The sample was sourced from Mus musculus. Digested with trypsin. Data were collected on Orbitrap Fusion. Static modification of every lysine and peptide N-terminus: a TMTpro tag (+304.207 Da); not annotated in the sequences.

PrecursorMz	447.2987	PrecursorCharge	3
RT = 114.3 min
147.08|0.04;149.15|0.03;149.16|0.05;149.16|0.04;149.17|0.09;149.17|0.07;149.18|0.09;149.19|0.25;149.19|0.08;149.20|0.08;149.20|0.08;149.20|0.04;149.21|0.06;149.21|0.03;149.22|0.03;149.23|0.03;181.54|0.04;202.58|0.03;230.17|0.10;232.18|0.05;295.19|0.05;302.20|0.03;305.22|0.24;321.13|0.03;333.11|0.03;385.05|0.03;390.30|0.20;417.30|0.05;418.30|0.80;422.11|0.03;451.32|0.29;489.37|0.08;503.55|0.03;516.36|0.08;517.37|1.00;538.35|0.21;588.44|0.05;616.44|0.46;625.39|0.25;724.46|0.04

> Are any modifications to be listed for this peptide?
No modification to report.

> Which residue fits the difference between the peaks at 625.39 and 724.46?
The observed gap, 99.07, agrees with the residue mass of valine (V), 99.07.

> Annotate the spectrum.
451.32 y1, 538.35 y2, 625.39 y3, 724.46 y4, 418.30 b1, 517.37 b2, 616.44 b3, 390.30 a1, 489.37 a2, 588.44 a3, 305.22 whole tag

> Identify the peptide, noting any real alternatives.
  IVVVSSK, confident, 99%

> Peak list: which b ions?
b1, b2 and b3.